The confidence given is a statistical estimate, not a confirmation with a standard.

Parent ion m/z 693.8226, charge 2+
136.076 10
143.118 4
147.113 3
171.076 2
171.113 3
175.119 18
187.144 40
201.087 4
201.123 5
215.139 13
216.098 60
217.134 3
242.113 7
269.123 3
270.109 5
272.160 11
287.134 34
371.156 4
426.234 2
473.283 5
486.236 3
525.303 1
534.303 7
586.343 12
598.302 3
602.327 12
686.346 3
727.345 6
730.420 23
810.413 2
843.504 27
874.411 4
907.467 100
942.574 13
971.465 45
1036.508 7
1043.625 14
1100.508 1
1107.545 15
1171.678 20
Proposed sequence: TNAEPFEYLM(ox)R [99%]
Modified residues: oxidation on M10; Error: +1.5 ppm; Matched intensity: 59%; Bonds covered: 7 of 10; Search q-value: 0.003; Neutral mass: 1385.631 Da; Order not shown by the fragments: T1-N2, Y8-M10
Fragment ions: 136.076 -> immonium Y; 175.119 -> y1; 216.098 -> b2; 269.123 -> b3-H2O; 270.109 -> b3-NH3; 287.134 -> b3; 486.236 -> y7²⁺; 534.303 -> y4-CH4SO; 598.302 -> y4; 727.345 -> y5; 810.413 -> y6-CH4SO; 874.411 -> y6; 907.467 -> y7-CH4SO; 971.465 -> y7; 1036.508 -> y8-CH4SO; 1100.508 -> y8; 1107.545 -> y9-CH4SO

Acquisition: The protease here was trypsin. Run on Q Exactive.